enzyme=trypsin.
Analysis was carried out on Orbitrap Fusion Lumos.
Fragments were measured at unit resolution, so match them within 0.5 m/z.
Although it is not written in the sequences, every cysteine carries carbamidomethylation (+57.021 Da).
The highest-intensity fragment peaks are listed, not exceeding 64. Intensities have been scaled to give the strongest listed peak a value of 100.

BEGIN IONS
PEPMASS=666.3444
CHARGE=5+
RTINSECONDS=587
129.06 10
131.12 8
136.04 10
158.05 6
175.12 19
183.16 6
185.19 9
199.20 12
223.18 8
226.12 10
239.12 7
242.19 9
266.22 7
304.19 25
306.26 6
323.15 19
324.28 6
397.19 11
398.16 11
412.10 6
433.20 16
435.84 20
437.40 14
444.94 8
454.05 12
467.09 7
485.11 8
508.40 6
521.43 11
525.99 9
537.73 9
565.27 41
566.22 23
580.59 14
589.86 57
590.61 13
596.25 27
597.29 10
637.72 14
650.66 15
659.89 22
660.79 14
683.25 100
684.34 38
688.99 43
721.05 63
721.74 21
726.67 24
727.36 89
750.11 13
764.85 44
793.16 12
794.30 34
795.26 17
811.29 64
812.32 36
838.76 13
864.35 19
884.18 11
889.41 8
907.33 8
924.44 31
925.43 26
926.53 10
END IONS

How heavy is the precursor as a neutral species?
It comes to 3326.686 Da, via (m/z − 1.00728) × 5.

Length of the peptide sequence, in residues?
Length: 30 residues.

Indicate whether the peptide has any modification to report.
Nope.

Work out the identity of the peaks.
136.04 = Imm-Y | 158.05 = y1-NH3+ | 175.12 = y1+ | 199.20 = b2+ | 304.19 = y2+ | 433.20 = y3+ | 521.43 = b10++ | 565.27 = b5+ | 589.86 = b17+++ | 596.25 = y4+ | 597.29 = y4+ M+1 | 683.25 = y5+ | 684.34 = y5+ M+1 | 688.99 = b20+++ | 794.30 = y6-NH3+ | 795.26 = y6-NH3+ M+1 | 811.29 = y6+ | 812.32 = y6+ M+1 | 884.18 = b17++ | 924.44 = y7+

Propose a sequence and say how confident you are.
1. TPTHQPPKPGSPGRPACPLSNLLLQSYEER: almost certain

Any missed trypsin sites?
No, none.

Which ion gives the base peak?
The signal at m/z 683.25 corresponds to y5+, namely the last 5 residues (SYEER), charge 1+.

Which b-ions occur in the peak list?
b2, b5, b10, b17 and b20.